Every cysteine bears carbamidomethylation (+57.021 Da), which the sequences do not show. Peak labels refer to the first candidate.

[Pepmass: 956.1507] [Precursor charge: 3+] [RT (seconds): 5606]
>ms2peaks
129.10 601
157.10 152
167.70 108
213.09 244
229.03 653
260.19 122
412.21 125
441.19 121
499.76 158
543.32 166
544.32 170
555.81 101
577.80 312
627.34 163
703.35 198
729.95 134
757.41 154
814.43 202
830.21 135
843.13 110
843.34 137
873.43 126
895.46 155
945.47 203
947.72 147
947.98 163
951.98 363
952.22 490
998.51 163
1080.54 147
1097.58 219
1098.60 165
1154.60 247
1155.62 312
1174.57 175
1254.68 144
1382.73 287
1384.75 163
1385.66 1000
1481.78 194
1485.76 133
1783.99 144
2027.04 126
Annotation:
260.19  y(2) +KL
543.32  y(5) +PDA
703.35  y(6) +C
945.47  y(8) +LE
1385.66  y(12)
757.41  b(7)
814.43  b(8) +G
998.51  b(10) +PS
499.76  b(10) 2+
1097.58  b(11) +V
1154.60  b(12) +G
577.80  b(12) 2+
627.34  b(13) 2+ +V
1382.73  b(14) +E
1481.78  b(15) +V
129.10  internal-VG-CO
157.10  internal-VG
213.09  internal-PD
Proposed sequence: KLEGDLTGPSVGVEVPDVELECPDAKL (prob. 0.90)
Monoisotopic mass: 2865.4318 Da
Precursor mass error: -0.5 ppm
Backbone bonds with an ion: 12 of 26
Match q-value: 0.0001
Species: Homo sapiens
Order taken from the database: K1-T7, P9-S10, P16-E19, L20-E21, P23-A25, K26-L27

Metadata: Organism: Homo sapiens. Digestion was done with Lys-N. The instrument in this experiment was Orbitrap Eclipse; ions were fragmented by HCD.